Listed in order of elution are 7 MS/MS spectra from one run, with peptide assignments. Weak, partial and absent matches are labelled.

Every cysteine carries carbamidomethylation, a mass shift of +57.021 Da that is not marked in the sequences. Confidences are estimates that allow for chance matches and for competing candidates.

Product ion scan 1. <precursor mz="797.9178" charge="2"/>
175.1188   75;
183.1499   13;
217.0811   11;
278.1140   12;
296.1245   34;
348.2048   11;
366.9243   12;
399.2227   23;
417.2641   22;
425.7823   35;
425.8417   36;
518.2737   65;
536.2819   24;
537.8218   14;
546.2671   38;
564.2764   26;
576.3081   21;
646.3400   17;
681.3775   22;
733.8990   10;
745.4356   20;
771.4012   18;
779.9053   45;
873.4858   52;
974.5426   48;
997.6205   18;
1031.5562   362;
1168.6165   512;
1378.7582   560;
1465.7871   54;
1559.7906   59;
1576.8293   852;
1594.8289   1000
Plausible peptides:
1. ESPLHGTQNTINKR: 99%
Elemental formula: C66H111N23O23; Calculated mass: 1593.8223 Da; Error: -0.8 ppm; Explained intensity: 70%; Bonds covered: 9 of 13; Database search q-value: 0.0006
Fragment matches: y1+ (175.12) | b2+ (217.08) | b3-H2O+ (296.12) | internal PLH (348.20) | y3+ (417.26) | a5+ (536.28) | b5-H2O+ (546.27) | b5+ (564.28) | y10-NH3++ (576.31) | y12-NH3++ (681.38) | y6+ (745.44) | y7+ (873.49) | y8+ (974.54) | y9+ (1031.56) | y10+ (1168.62) | y12+ (1378.76) | y13+ (1465.79) | prec+ (1594.83)

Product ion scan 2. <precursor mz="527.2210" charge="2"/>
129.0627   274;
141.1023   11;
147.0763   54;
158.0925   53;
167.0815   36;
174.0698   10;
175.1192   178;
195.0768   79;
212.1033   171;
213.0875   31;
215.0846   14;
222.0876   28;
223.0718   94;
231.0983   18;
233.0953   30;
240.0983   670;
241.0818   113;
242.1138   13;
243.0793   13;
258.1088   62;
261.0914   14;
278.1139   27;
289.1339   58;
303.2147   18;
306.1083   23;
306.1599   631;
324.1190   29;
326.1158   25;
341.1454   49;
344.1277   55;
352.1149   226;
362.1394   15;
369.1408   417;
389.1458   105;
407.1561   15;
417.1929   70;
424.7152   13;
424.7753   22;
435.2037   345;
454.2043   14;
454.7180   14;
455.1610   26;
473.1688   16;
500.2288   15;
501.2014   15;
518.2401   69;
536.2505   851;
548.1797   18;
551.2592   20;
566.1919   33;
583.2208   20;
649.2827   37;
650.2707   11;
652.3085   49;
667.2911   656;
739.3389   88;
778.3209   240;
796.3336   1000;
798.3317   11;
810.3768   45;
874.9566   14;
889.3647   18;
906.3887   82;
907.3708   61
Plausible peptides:
1. EQEMTEMR: 99%
Elemental formula: C40H68N12O17S2; Calculated mass: 1052.4267 Da; Error: +0.7 ppm; Explained intensity: 77%; Bonds covered: 6 of 7; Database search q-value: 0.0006
Fragment matches: y1-NH3+ (158.09) | y1+ (175.12) | internal TE-H2O (213.09) | internal MT-H2O (215.08) | internal TE (231.10) | internal MT (233.10) | b2-H2O+ (240.10) | b2-NH3+ (241.08) | internal EM-H2O (243.08) | b2+ (258.11) | internal EM (261.09) | y2-NH3+ (289.13) | y2+ (306.16) | internal EMT-H2O (344.13) | internal EMT (362.14) | b3-H2O+ (369.14) | y3-H2O+ (417.19) | y3+ (435.20) | y4-H2O+ (518.24) | y4+ (536.25) | y5-H2O+ (649.28) | y5-NH3+ (650.27) | y5+ (667.29) | y6-H2O+ (778.32) | y6+ (796.33) | y7-H2O+ (906.39) | y7-NH3+ (907.37)

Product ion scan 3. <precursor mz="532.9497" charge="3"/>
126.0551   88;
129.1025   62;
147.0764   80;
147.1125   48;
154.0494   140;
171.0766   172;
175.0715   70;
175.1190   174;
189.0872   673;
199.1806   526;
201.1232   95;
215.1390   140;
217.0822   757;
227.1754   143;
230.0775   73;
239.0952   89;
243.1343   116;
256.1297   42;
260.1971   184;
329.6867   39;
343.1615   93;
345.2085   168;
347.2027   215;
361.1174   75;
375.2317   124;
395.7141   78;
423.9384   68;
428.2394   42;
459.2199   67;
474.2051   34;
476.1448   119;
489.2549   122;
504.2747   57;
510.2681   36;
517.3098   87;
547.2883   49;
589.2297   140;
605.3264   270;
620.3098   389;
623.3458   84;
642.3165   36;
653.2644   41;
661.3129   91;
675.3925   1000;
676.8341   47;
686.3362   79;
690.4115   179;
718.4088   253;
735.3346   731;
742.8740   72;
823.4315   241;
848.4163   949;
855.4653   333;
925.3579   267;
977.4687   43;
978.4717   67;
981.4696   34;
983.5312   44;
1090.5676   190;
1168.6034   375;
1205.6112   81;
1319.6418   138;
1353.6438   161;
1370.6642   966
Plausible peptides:
1. LLSDGQQHLTESLR: 99%
Elemental formula: C67H113N21O24; Calculated mass: 1595.8267 Da; Error: +0.3 ppm; Explained intensity: 29%; Bonds covered: 10 of 13; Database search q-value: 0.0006
Fragment matches: y1+ (175.12) | a2+ (199.18) | b2+ (227.18) | y3+ (375.23) | y7++ (428.24) | y4+ (504.27) | b10++ (547.29) | y5+ (605.33) | y11++ (642.32) | y12-H2O++ (676.83) | y6+ (718.41) | y7+ (855.47) | y8+ (983.53) | y10+ (1168.60) | y12-NH3+ (1353.64) | y12+ (1370.66)

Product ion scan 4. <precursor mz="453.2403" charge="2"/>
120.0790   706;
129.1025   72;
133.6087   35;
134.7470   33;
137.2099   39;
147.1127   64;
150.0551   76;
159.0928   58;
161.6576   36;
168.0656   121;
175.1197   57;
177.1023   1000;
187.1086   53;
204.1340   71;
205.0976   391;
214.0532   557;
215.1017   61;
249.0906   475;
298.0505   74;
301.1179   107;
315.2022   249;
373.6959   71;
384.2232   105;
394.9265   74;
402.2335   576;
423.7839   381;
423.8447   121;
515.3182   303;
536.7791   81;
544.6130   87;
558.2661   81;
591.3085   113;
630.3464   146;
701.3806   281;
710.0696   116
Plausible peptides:
1. GFADIPTGK: 99%
Elemental formula: C41H64N10O13; Calculated mass: 904.4654 Da; Error: +0.7 ppm; Explained intensity: 55%; Bonds covered: 6 of 8; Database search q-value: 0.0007
Fragment matches: imm(F) (120.08) | y1-H2O+ (129.10) | y1+ (147.11) | a2+ (177.10) | y2-NH3+ (187.11) | y2+ (204.13) | b2+ (205.10) | y4-H2O+ (384.22) | y4+ (402.23) | y5+ (515.32) | y6+ (630.35) | y7+ (701.38)

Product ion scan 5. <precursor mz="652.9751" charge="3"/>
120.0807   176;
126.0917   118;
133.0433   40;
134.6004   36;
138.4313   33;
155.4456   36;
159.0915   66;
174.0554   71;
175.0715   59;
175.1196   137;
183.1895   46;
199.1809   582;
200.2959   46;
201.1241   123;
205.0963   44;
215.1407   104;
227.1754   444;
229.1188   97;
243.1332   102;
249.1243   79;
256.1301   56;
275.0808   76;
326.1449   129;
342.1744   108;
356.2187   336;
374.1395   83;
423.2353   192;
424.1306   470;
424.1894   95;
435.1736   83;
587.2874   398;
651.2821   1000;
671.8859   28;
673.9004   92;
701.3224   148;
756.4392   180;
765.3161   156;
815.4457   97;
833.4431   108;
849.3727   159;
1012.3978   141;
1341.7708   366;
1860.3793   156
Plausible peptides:
1. LLELFTDLSCNPEM[Oxidation]MK: 55%
2. LLELFTDLSCNPEMM[Oxidation]K: 30%
Fragment matches (first sequence): imm(F) (120.08) | imm(C(cam)) (133.04) | a2+ (199.18) | internal LS (201.12) | internal LE-CO (215.14) | b2+ (227.18) | internal DL (229.12) | internal LE (243.13) | internal FT (249.12) | internal CN (275.08) | y5++ (326.14) | b3+ (356.22) | internal PEM[Oxidation] (374.14) | y5-CH4SO+ (587.29) | y5+ (651.28) | y6+ (765.32) | y8+ (1012.40)

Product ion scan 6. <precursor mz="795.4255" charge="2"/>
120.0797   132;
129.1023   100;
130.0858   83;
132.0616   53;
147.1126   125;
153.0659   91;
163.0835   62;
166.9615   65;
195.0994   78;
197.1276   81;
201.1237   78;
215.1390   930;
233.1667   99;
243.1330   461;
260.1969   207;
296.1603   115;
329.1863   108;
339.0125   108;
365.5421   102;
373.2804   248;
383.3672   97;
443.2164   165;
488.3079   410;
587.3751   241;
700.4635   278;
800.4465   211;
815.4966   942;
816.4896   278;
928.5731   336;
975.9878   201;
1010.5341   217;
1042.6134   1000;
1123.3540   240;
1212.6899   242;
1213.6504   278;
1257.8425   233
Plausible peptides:
1. ELASM[Oxidation]NLDIVDLLK: 99%
Elemental formula: C69H120N16O24S; Calculated mass: 1588.8382 Da; Error: -1.1 ppm; Explained intensity: 57%; Bonds covered: 9 of 13; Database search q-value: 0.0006
Fragment matches: y1-H2O+ (129.10) | y1-NH3+ (130.09) | y1+ (147.11) | a2+ (215.14) | b2+ (243.13) | y2+ (260.20) | b3-H2O+ (296.16) | y3+ (373.28) | internal DIVD (443.22) | y4+ (488.31) | y5+ (587.38) | y6+ (700.46) | y8+ (928.57) | y9+ (1042.61) | y11-CH4SO+ (1212.69)

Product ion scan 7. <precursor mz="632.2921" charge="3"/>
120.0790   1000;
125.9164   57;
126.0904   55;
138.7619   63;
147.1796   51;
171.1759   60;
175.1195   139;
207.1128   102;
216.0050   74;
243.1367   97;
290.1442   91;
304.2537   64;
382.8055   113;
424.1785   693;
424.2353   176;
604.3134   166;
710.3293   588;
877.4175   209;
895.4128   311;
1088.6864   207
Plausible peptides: unknown

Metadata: The study covers Homo sapiens and Mus musculus. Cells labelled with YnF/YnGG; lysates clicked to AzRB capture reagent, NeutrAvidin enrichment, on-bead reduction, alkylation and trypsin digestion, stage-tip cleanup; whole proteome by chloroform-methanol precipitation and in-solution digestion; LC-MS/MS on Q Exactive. Proteins were subjected to digestion with trypsin. Instrument: Q Exactive.